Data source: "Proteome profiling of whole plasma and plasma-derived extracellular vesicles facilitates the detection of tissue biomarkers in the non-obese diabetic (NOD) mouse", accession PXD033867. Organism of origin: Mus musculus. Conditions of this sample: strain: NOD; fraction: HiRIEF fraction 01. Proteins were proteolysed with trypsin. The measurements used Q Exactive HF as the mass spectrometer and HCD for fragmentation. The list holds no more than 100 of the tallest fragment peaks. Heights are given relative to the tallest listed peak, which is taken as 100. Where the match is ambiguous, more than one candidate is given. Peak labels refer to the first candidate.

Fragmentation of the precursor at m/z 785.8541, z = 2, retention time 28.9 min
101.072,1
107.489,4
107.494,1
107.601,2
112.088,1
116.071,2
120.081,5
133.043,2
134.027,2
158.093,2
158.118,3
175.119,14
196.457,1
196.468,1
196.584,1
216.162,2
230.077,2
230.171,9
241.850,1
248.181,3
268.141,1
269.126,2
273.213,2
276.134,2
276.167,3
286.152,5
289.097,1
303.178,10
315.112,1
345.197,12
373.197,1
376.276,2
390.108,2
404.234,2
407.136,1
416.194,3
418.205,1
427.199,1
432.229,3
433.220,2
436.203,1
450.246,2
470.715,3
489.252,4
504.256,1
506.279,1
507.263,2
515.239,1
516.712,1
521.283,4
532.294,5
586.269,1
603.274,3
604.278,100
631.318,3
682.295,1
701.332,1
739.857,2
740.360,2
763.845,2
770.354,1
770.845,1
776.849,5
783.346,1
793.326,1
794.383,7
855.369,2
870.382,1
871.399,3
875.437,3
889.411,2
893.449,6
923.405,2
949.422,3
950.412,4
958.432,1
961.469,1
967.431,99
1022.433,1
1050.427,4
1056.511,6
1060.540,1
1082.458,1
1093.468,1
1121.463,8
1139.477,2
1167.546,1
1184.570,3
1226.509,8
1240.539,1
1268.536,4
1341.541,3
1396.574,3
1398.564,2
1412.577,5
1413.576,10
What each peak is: nothing assigned
Best match: not identified